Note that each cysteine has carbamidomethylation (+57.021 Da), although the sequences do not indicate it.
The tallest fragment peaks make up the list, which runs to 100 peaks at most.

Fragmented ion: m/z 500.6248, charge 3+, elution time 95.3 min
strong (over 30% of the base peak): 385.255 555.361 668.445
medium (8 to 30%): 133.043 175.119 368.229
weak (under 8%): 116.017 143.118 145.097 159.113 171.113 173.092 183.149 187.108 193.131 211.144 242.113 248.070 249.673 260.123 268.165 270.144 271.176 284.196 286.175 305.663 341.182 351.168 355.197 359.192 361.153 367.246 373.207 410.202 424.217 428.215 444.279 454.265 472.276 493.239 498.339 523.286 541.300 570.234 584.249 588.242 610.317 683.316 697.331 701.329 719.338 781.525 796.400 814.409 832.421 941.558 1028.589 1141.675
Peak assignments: [(175.119, "y1 +R"), (385.255, "y3 +PL"), (193.131, "y3^2+"), (498.339, "y4 +L"), (249.673, "y4^2+"), (555.361, "y5 +G"), (668.445, "y6 +L"), (781.525, "y7 +L"), (941.558, "y8 +C"), (1028.589, "y9 +S"), (1141.675, "y10 +L"), (187.108, "b2 +VS"), (359.192, "b4 +TA"), (472.276, "b5 +L"), (719.338, "b7 +SC"), (832.421, "b8 +L"), (271.176, "y2-NH3"), (367.246, "y3-H2O"), (368.229, "y3-NH3"), (270.144, "b3-H2O"), (341.182, "b4-H2O"), (454.265, "b5-H2O"), (541.300, "b6-H2O"), (701.329, "b7-H2O"), (814.409, "b8-H2O"), (159.113, "a2"), (444.279, "a5"), (143.118, "internal-LG-CO"), (145.097, "internal-TA-CO"), (171.113, "internal-LG"), (173.092, "internal-TA"), (183.149, "internal-LP-CO"), (211.144, "internal-LP"), (242.113, "internal-STA-H2O"), (248.070, "internal-SC"), (260.123, "internal-STA"), (268.165, "internal-GLP"), (284.196, "internal-LLG"), (286.175, "internal-TAL"), (361.153, "internal-LSC"), (373.207, "internal-STAL"), (133.043, "Imm-C(cam)")]
Shortlist: {"VSTALSCLLGLPLR": "99%"}
Precursor error: -1.0 ppm; Observed mass: 1498.853 Da; Residues the ladder does not order: V1-S2, T3-A4, P12-L13

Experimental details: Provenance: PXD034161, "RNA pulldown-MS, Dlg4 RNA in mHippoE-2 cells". The sample originates from Mus musculus. Biotinylated synthetic RNA baits (A or m6A) on streptavidin-agarose incubated with mHippoE-2 cell lysate, washed at least five times, eluted with free biotin; LC-MS/MS on Q Exactive HF. The sample: strain: mHippoE-2; material: hippocampal cell line lysate; extract: RNA pulldown, streptavidin-agarose, biotin elution. Proteins were proteolysed with trypsin. Instrument: Q Exactive HF.